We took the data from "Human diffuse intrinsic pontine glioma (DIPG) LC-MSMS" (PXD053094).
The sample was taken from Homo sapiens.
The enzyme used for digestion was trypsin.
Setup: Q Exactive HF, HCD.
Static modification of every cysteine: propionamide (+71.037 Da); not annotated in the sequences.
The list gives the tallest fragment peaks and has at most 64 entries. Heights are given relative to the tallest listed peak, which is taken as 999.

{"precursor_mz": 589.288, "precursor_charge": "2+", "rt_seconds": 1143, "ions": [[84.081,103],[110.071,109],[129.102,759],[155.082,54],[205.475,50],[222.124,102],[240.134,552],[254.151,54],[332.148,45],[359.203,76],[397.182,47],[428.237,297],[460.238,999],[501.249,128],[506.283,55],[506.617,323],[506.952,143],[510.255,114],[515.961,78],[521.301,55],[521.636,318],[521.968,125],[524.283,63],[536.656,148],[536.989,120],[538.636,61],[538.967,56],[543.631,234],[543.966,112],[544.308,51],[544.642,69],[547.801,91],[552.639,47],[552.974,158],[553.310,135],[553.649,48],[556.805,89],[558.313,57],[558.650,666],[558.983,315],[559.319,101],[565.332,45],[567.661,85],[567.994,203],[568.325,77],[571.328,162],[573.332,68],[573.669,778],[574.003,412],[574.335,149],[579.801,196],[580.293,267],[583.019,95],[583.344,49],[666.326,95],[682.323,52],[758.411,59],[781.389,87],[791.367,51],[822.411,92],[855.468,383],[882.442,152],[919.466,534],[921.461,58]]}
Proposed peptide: SAHTVEHGSPR
Probability correct: 0.90
Backbone bonds with an ion: 5 of 10
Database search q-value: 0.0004
Protein match: Scavenger receptor class F member 2 (SCARF2, Q96GP6)
Protein's organism: Homo sapiens
Observed mass: 1176.561 Da
Fragment matches: immonium H 110.071 | y3 359.203 | b4 397.182 | y9-H2O++ 501.249 | y9++ 510.255 | y6 682.323 | y7 781.389 | y8 882.442